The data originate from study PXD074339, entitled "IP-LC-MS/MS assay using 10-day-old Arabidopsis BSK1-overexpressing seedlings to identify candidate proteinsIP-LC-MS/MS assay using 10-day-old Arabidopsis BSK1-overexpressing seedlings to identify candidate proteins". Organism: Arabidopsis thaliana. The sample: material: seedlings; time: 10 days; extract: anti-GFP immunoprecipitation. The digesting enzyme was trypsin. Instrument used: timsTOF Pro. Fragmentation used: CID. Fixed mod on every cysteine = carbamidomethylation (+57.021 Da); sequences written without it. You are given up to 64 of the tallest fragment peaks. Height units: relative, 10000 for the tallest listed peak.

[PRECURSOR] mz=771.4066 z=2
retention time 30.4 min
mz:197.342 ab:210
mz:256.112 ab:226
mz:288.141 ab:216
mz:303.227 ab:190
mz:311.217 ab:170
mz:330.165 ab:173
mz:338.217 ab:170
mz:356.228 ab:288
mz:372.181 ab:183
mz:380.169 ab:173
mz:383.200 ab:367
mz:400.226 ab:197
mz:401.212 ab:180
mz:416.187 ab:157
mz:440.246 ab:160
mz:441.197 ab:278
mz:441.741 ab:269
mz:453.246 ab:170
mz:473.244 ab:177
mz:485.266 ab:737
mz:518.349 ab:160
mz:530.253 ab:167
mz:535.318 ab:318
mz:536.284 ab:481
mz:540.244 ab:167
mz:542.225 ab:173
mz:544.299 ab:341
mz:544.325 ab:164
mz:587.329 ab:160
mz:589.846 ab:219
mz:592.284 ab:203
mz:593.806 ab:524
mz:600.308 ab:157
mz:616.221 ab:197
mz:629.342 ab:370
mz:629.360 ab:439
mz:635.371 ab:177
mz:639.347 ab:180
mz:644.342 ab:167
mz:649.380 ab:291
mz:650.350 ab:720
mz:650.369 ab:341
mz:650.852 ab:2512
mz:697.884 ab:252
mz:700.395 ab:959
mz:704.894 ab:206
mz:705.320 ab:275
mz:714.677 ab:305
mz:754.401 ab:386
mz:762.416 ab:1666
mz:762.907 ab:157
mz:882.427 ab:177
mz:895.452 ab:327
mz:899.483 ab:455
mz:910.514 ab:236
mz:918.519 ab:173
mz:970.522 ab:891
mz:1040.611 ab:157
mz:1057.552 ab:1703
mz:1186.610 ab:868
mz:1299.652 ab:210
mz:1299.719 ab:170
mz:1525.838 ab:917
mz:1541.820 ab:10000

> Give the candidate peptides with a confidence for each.
* ELLESAQAAYYKR	almost certain

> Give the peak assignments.
y4 (629.342), y5 (700.395), y7 (899.483), y8 (970.522), y9 (1057.552), y10 (1186.610), y10(2+) (593.806), y11 (1299.652), y11(2+) (650.350), b3 (356.228), b4 (485.266), y6-NH3 (754.401), y12-H2O(2+) (697.884), b3-H2O (338.217), b9-H2O (895.452), parent-H2O(2+) (762.416), parent-NH3(2+) (762.907), parent (1541.820)

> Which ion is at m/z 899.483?
Identity of m/z 899.483: y7 - the last 7 residues (QAAYYKR), charge 1+.